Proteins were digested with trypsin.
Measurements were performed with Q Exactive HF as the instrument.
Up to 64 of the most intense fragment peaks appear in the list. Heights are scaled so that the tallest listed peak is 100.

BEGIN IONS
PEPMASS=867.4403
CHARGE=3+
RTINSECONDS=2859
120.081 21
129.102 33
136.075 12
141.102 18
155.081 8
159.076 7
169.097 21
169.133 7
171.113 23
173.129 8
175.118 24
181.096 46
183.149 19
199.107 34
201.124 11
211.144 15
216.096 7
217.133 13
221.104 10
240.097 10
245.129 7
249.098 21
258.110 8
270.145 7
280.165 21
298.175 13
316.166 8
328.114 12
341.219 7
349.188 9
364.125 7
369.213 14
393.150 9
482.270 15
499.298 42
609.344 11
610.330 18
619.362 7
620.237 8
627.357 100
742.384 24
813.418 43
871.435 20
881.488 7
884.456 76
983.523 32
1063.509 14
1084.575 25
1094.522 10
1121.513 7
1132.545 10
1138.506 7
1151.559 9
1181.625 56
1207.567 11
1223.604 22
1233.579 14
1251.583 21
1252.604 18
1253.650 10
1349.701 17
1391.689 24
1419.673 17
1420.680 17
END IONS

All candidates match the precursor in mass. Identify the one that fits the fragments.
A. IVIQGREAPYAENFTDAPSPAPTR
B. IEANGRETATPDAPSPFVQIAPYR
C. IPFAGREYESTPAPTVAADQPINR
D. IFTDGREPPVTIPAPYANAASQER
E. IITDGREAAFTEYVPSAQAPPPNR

Candidate C. Matched b and y ions by option: 1 for A, 3 for B, 14 for C, 1 for D and 1 for E.

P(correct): 99%
Peak identities:
175.118 y1+ +R
499.298 y4+ +PIN
627.357 y5+ +Q
742.384 y6+ +D
813.418 y7+ +A
884.456 y8+ +A
983.523 y9+ +V
1084.575 y10+ +T
1181.625 y11+ +P
1349.701 y13+ +PA
211.144 b2+ +IP
1063.509 b9+
1251.583 b11+ +ST
1419.673 b13+ +PA
482.270 y4-NH3+
610.330 y5-NH3+
1132.545 b10-H2O+
1233.579 b11-H2O+
183.149 a2+
1223.604 a11+
1391.689 a13+
141.102 internal-PA-CO
169.097 internal-PA
171.113 internal-VA
173.129 internal-TV-CO
181.096 internal-TP-H2O
199.107 internal-TP
201.124 internal-TV
217.133 internal-PF-CO
245.129 internal-PF
258.110 internal-AAD
270.145 internal-TPA
280.165 internal-PTV-H2O
298.175 internal-PTV
316.166 internal-PFA
369.213 internal-APTV
120.081 imm. F
136.075 imm. Y
1420.680 b13+ isotope